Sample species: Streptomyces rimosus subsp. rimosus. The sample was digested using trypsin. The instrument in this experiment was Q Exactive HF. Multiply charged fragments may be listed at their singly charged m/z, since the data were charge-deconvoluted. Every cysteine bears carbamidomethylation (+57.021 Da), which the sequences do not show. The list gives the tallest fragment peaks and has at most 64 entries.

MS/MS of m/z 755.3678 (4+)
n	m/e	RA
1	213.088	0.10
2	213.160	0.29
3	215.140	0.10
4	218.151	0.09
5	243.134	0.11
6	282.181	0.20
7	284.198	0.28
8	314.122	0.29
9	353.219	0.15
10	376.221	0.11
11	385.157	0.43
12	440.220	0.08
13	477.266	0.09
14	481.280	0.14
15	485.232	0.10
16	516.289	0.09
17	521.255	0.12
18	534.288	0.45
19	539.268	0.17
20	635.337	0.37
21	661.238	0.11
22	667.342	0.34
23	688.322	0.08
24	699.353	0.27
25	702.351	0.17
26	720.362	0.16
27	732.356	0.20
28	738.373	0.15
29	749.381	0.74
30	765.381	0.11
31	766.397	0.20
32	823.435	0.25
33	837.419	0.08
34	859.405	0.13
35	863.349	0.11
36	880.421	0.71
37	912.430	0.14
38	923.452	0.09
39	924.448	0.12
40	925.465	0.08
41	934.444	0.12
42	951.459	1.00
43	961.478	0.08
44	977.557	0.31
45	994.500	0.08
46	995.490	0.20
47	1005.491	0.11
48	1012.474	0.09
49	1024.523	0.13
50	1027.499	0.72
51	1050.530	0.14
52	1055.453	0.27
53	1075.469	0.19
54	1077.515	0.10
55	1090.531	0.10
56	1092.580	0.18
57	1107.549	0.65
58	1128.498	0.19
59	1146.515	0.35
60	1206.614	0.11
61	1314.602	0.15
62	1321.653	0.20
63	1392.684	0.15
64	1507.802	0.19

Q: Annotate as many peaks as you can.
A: y2 +AK (218.151) | y4 +SA (376.221) | y5 +T (477.266) | y6 +G (534.288) | y7 +T (635.337) | y8 +N (749.381) | y9 +M (880.421) | y10 +A (951.459) | y11 +V (1050.530) | y12 +G (1107.549) | y13 +V (1206.614) | y14 +D (1321.653) | y15 +A (1392.684) | b2 +LV (213.160) | b3 +A (284.198) | b5 +MT (516.289) | b11 (1075.469) | b12 +A (1146.515) | b14 +PA (1314.602) | y8-NH3 (732.356) | y10-NH3 (934.444) | y12-NH3 (1090.531) | b12-H2O (1128.498) | PAL internal (282.181) | APAL internal (353.219) | PALAQ internal (481.280)

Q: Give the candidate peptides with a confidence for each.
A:
1. LVAMTGDGTNDAPALAQADVGVAMNTGTSAAK - 0.99

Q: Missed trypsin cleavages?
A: Missed cleavages: none.

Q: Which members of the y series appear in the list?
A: y2, y4, y5, y6, y7, y8, y9, y10, y11, y12, y13, y14 and y15.

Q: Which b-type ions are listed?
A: b2, b3, b5, b11, b12 and b14.